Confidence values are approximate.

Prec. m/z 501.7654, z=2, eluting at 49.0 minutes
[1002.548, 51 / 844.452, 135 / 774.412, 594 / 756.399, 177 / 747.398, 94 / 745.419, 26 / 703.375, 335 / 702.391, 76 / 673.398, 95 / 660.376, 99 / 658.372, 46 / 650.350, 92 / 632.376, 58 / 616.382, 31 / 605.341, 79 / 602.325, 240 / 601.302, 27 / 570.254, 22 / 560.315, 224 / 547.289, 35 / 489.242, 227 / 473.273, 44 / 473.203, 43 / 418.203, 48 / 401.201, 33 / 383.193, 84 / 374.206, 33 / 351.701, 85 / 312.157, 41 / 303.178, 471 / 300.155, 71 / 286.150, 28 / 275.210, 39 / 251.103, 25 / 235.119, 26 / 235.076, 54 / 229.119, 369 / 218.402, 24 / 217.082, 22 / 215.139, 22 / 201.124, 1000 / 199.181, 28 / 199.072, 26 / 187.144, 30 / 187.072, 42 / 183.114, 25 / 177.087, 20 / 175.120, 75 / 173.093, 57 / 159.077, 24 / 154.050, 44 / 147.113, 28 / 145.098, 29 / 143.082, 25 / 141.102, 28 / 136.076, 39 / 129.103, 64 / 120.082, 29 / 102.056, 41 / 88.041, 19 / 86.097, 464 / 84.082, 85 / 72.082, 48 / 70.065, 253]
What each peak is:
- 175.120: y1
- 303.178: y2
- 418.203: y3
- 489.242: y4
- 602.325: y5
- 703.375: y6
- 774.412: y7
- 229.119: b2
- 300.155: b3
- 401.201: b4
- 286.150: y2-NH3
- 756.399: y7-H2O
- 383.193: b4-H2O
- 88.041: a1
- 201.124: a2
- 145.098: internal AT-CO
- 159.077: internal AD-CO
- 173.093: internal AT
- 187.072: internal AD
- 187.144: internal TL-CO
- 215.139: internal TL
- 86.097: imm. L/I
Candidates:
1. DIATLADQR (prob. 0.99)
PTMs: none
Molecular formula: C41H71N13O16
Bonds covered: 7 of 8
Protein match: Importin-7 (IPO7, O95373)
Position in protein: 994-1002
Protein's organism: Homo sapiens
Neutral mass: 1001.516 Da
Residues whose order the peaks leave open: D1-I2

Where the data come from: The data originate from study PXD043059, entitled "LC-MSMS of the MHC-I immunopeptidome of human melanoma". The sample comes from Homo sapiens. The sample: extract: MHC class I immunoprecipitated peptides. Sample preparation did not include digestion with a protease. MS/MS acquired on orbitrap.